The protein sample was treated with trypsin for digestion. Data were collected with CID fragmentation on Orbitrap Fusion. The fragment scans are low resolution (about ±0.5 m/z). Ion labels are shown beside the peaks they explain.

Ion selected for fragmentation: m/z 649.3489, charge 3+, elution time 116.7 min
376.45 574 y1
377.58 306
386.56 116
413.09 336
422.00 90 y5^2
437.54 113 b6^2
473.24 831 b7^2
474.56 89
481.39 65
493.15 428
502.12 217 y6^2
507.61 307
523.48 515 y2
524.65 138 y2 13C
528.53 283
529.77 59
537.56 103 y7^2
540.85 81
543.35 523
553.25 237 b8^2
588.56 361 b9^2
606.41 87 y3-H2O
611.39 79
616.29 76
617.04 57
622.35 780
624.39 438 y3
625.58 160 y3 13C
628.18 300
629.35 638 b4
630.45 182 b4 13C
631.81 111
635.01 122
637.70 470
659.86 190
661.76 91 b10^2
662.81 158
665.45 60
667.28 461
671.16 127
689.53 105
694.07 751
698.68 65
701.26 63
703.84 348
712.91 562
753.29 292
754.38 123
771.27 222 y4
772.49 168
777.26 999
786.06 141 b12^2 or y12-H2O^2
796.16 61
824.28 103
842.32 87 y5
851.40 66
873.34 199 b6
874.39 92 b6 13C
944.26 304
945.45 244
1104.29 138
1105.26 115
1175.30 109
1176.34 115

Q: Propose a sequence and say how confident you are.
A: [TMT6plex]-QGLTPFAC[Carbamidomethyl]AM[Oxidation]TFK[TMT6plex]
Match probability: 0.99

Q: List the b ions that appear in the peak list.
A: b4, b6, b7, b8, b9 and b10.

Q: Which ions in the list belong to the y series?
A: y1, y2, y3, y4, y5, y6 and y7.